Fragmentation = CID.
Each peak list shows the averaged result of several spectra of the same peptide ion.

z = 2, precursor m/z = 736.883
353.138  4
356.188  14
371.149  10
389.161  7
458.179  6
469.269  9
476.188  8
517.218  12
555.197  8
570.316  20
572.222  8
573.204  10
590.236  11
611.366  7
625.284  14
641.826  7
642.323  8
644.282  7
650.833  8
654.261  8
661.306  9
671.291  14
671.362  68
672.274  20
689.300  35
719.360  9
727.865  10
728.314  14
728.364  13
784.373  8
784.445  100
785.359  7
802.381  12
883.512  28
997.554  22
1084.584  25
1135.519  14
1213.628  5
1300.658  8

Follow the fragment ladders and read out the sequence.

Neutral precursor mass: 1471.751 Da, from m/z 736.883 at charge 2+.

y ions read from the C-terminal end; the starting point is water plus a proton (19.018):
y? 356.188: +337.170 = a gap (residues unknown)
y? 469.269: +113.081 = L/I
y? 570.316: +101.047 = T
y? 671.362: +101.046 = T
y? 784.445: +113.083 = L/I
y? 883.512: +99.067 = V
y? 997.554: +114.042 = N
y? 1084.584: +87.030 = S
y? 1213.628: +129.044 = E
y? 1300.658: +87.030 = S
Gap between the last y ion and the whole peptide (MH+): 172.10 = a gap that could be A + T

b ladder, starting at 1.007 for a proton, read from the N-terminus:
b? 389.161: +388.154 = a gap (residues unknown)
b? 476.188: +87.027 = S
b? 590.236: +114.048 = N
b? 689.300: +99.064 = V
b? 802.381: +113.081 = L/I

Result: [172.10 Da]SESNVLTTL[337.170 Da], incomplete where a mass is shown. L = Leu or Ile.

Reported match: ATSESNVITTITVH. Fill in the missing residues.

- AT: calculated 172.085, observed 172.10
- TVH: calculated 337.175, observed 337.170
Whole peptide: calculated 1471.752 Da, measured 1471.751.

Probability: 99%
Marked peaks:
y3 356.19
y4 469.27
y5 570.32
y6 671.36
y7 784.45
y8 883.51
y9 997.55
y10 1084.58
y11 1213.63
y12 1300.66
y12++ 650.83
b4 389.16
b5 476.19
b6 590.24
b7 689.30
b8 802.38
y12-H2O++ 641.83
y12-NH3++ 642.32
b4-H2O 371.15
b5-H2O 458.18
b6-H2O 572.22
b6-NH3 573.20
b7-H2O 671.29
b7-NH3 672.27
b8-H2O 784.37
b8-NH3 785.36
a7 661.31
prec-H2O++ 727.87
prec-NH3++ 728.36